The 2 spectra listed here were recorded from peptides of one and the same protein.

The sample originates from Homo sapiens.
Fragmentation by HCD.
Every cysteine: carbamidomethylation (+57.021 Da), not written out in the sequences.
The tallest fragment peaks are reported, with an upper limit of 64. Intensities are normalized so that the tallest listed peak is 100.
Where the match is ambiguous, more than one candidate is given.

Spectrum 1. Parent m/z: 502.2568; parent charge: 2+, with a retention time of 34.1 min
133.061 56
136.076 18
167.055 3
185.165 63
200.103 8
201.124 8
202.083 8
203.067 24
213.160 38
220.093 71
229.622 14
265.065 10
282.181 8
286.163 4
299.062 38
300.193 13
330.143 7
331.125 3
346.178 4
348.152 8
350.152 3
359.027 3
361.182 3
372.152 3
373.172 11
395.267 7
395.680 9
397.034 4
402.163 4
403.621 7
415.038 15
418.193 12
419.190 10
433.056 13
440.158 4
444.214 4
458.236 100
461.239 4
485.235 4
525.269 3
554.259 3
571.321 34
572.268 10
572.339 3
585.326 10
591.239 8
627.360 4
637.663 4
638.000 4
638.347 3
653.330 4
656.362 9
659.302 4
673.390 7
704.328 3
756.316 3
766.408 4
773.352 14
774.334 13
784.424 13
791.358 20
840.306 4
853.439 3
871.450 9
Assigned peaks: 133.061 y1 +N | 220.093 y2 +S | 348.152 y3 +Q | 419.190 y4 +A | 591.239 y6 +GD | 704.328 y7 +L | 791.358 y8 +S | 213.160 b2 +VI | 300.193 b3 +S | 585.326 b6 +LGD | 656.362 b7 +A | 784.424 b8 +Q | 871.450 b9 +S | 202.083 y2-18 | 203.067 y2-17 | 330.143 y3-18 | 331.125 y3-17 | 402.163 y4-17 | 773.352 y8-18 | 774.334 y8-17 | 282.181 b3-18 | 395.267 b4-18 | 638.347 b7-18 | 766.408 b8-18 | 853.439 b9-18 | 185.165 a2 | 200.103 internal AQ | 201.124 internal IS | 372.152 internal GDAQ | 373.172 internal SLGD
Putative IDs: {"VISLGDAQSN": 0.99}

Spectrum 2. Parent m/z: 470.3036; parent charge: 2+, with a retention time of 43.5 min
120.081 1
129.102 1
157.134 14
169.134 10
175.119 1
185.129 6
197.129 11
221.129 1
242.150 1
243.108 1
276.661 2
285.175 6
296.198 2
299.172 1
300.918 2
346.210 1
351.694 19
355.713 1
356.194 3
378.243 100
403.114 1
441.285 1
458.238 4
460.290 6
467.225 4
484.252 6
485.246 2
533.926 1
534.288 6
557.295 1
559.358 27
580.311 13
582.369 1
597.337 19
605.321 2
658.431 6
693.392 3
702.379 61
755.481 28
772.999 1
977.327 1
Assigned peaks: 175.119 y1 +R | 460.290 y4 +SVV | 559.358 y5 +V | 658.431 y6 +V | 755.481 y7 +P | 378.243 y7(2+) | 185.129 b2 +AL | 157.134 a2 | 169.134 internal PV-28 | 197.129 internal PV | 296.198 internal PVV
Putative IDs: {"ALPVVSVVR": 0.99}

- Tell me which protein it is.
  Exosome complex component CSL4 (EXOSC1, Q9Y3B2).

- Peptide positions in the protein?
  ALPVVSVVR (49-57), VISLGDAQSN (132-141).

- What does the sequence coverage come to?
  19 of 195 residues; coverage 10%.